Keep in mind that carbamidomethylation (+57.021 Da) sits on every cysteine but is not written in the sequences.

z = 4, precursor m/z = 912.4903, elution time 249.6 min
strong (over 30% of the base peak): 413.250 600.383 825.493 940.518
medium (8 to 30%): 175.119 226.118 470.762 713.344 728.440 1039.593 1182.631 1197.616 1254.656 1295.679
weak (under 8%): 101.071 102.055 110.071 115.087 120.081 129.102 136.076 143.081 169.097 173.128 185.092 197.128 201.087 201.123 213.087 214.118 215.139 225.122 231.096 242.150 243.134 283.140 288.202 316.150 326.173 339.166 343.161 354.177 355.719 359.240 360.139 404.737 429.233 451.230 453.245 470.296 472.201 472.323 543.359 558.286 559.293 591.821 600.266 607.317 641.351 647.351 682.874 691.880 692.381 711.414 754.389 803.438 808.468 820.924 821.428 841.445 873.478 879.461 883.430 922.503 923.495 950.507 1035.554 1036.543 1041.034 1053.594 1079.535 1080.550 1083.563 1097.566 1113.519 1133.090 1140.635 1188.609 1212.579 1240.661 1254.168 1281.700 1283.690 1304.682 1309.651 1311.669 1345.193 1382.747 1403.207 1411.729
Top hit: AAAEEQIKVLEVTEEFGVHLAELTVDPQGALAIR, 99%
Formula: C162H264N42O53
Monoisotopic mass: 3645.9254 Da
Explained intensity: 87%
Species: Homo sapiens
Measured neutral mass: 3645.932 Da
Stretches of unproven order: F16-H19, V25-D26
Annotated peaks:
m/z 175.119: y1
m/z 288.202: y2
m/z 359.240: y3
m/z 472.323: y4
m/z 543.359: y5
m/z 600.383: y6
m/z 728.440: y7
m/z 825.493: y8
m/z 413.250: y8 2+
m/z 1039.593: y10
m/z 1140.635: y11
m/z 143.081: b2
m/z 214.118: b3
m/z 343.161: b4
m/z 472.201: b5
m/z 600.266: b6
m/z 713.344: b7
m/z 841.445: b8
m/z 940.518: b9
m/z 470.762: b9 2+
m/z 1053.594: b10
m/z 1182.631: b11
m/z 591.821: b11 2+
m/z 1281.700: b12
m/z 641.351: b12 2+
m/z 1382.747: b13
m/z 691.880: b13 2+
m/z 820.924: b15 2+
m/z 1041.034: b19 2+
m/z 1097.566: b20 2+
m/z 1133.090: b21 2+
m/z 1197.616: b22 2+
m/z 1254.168: b23 2+
m/z 1304.682: b24 2+
m/z 1411.729: b26 2+
m/z 711.414: y7-NH3
m/z 808.468: y8-NH3
m/z 404.737: y8-NH3 2+
m/z 922.503: b9-H2O
m/z 923.495: b9-NH3
m/z 682.874: b13-H2O 2+
m/z 1188.609: b22-H2O 2+
m/z 1295.679: b24-H2O 2+
m/z 1345.193: b25-H2O 2+
m/z 1403.207: b26-NH3 2+
m/z 115.087: a2
m/z 173.128: int VT-CO
m/z 185.092: int DP-CO
m/z 197.128: int LT-H2O
m/z 201.087: int AE
m/z 201.123: int VT
m/z 213.087: int DP
m/z 215.139: int LT
m/z 225.122: int LE-H2O
m/z 226.118: int PQ
m/z 231.096: int TE
m/z 242.150: int QI
m/z 243.134: int LE
m/z 283.140: int PQG
m/z 316.150: int TVD
m/z 354.177: int PQGA
m/z 360.139: int TEE
m/z 429.233: int LTVD
m/z 451.230: int HLAE
m/z 470.296: int KVLE
m/z 101.071: immonium Q
m/z 102.055: immonium E
m/z 110.071: immonium H
m/z 120.081: immonium F
m/z 692.381: b13 2+ M+1
m/z 821.428: b15 2+ M+1

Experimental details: Organism of origin: Homo sapiens. Conditions of this sample: material: cell line; strain: OVCA433. Enzyme: trypsin. Fragmentation mode: HCD.